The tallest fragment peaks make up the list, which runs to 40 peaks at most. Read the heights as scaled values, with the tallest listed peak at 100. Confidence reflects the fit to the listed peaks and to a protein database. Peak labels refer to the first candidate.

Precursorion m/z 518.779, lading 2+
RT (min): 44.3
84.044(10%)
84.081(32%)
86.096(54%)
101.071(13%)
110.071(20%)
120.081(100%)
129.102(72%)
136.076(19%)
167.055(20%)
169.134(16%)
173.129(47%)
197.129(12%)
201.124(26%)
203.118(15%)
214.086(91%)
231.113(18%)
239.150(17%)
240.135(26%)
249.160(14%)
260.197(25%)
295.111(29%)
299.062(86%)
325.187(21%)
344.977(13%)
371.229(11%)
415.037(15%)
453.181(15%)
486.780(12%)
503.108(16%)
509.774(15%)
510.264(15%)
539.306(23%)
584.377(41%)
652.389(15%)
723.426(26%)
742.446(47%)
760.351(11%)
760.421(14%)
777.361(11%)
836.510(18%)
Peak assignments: 84.044 is imm. Q-NH3 | 84.081 is imm. K-NH3 | 86.096 is imm. L/I | 101.071 is imm. Q | 120.081 is imm. F | 231.113 is b2-CH4SO | 260.197 is y2 | 295.111 is b2 | 325.187 is internal-PVQ | 371.229 is y3-NH3 | 453.181 is b4 | 486.780 is precursor-CH4SO²⁺ | 509.774 is precursor-H2O²⁺ | 510.264 is precursor-NH3²⁺ | 584.377 is y5 | 742.446 is y7 | 777.361 is b7
Sequences that fit: {"FM(+15.99)GTPVQKL": "probable, 90%"}
Molecular formula: C47H77N11O13S
Cleavages seen: 3 of 8
Protein match: Proliferation marker protein Ki-67 (MKI67, P46013)
Protein's organism: Homo sapiens
Precursor neutral mass: 1035.543 Da
Residues whose order the peaks leave open: F1-M2, G3-T4, P5-Q7, K8-L9
Probably co-isolated: SLLAIHQRV (2+, m/z 518.82): 201.124 is b2 | 539.306 is y4 | 652.389 is y5 | 723.426 is y6 | 836.510 is y7

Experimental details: Sample source (organism): Homo sapiens. Recorded for this sample: run type: fraction series; strain: SK-N-MC expressing HLA-A*02:01; material: cells; health: Ewing sarcoma; treatment: interferon gamma; dose: 100 IU/mL; time: 24 h; extract: HLA class I peptides (bb7.2 immunoprecipitation); fraction: 9. Digestion: none; peptides measured without protease treatment. For these measurements the instrument was Orbitrap Fusion and fragmentation was done by HCD.